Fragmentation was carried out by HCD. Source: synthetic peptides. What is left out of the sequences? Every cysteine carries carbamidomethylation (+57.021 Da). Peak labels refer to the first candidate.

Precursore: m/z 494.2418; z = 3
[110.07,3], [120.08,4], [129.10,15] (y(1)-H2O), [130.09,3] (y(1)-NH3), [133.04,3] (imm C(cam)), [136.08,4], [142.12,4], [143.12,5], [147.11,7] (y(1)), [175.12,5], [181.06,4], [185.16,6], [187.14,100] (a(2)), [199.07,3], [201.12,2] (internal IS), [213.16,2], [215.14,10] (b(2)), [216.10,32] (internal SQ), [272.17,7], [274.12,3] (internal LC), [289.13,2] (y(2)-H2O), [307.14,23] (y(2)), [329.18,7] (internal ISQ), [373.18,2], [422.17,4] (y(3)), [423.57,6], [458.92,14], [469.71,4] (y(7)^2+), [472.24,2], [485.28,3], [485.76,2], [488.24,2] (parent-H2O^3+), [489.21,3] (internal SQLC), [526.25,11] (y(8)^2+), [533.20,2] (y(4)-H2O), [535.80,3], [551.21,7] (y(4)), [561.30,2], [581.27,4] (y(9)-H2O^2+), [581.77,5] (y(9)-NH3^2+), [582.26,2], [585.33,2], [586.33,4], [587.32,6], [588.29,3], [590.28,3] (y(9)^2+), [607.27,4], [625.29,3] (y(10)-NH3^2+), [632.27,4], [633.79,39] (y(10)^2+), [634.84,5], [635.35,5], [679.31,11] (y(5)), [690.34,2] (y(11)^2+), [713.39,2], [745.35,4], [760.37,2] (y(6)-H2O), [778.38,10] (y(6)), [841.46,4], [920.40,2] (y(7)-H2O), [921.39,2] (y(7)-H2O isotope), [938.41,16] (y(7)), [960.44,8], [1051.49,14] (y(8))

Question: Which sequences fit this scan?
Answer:
1) TISQLCVKEDCK (0.99)

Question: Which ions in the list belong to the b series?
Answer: b2.

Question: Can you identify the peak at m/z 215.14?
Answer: m/z 215.14 represents b(2), namely the first 2 residues (TI), charge 1+.

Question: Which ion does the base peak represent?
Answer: m/z 187.14 is due to a(2), that is, the first 2 residues (TI), charge 1+, minus CO.

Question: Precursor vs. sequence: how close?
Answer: The computed m/z is 494.2427; the error is therefore -1.7 ppm.